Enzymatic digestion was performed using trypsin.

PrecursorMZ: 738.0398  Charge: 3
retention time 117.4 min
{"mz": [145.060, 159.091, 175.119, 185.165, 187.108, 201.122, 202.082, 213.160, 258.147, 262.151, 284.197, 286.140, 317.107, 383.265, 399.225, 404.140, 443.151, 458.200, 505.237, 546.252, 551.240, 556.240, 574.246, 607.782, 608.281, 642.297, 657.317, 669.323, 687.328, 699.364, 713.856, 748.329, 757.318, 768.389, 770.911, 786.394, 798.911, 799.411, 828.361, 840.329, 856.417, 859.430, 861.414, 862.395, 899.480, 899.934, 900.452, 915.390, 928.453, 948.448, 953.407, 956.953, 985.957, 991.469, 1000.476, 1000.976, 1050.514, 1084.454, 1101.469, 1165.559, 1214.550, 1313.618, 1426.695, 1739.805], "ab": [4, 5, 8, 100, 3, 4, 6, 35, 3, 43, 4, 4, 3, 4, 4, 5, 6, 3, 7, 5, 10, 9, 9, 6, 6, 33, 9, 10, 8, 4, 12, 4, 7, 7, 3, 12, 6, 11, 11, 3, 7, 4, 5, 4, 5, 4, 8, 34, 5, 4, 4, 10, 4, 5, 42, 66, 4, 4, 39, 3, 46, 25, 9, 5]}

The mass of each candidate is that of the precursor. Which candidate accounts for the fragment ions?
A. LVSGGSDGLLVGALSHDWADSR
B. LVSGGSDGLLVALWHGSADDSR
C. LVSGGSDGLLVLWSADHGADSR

Candidate C, LVSGGSDGLLVLWSADHGADSR.

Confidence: 99%
Matched peaks: {"y(1) +R": 175.119, "y(2) +S": 262.151, "y(5) +GAD": 505.237, "y(6) +H": 642.297, "y(7) +D": 757.318, "y(8) +A": 828.361, "y(9) +S": 915.390, "y(9) 2+": 458.200, "y(10) +W": 1101.469, "y(10) 2+": 551.240, "y(11) +L": 1214.550, "y(11) 2+": 607.782, "y(12) +V": 1313.618, "y(12) 2+": 657.317, "y(13) +L": 1426.695, "y(13) 2+": 713.856, "y(15) 2+ +GL": 798.911, "y(16) 2+ +D": 856.417, "y(17) 2+ +S": 899.934, "y(18) 2+ +G": 928.453, "y(19) 2+ +G": 956.953, "y(20) 2+ +S": 1000.476, "b(2) +LV": 213.160, "b(9)": 786.394, "b(10) +L": 899.480, "y(10)-NH3": 1084.454, "y(19)-NH3 2+": 948.448, "y(20)-H2O 2+": 991.469, "b(9)-H2O": 768.389, "a(2)": 185.165, "internal SG": 145.060, "internal VS": 187.108, "internal SGG": 202.082, "internal GLL": 284.197, "internal DGL": 286.140, "internal GGSD": 317.107, "internal GLLV": 383.265, "internal DGLL": 399.225, "W immonium": 159.091, "y(11) 2+ M+1": 608.281, "y(15) 2+ M+1": 799.411, "y(20) 2+ M+1": 1000.976}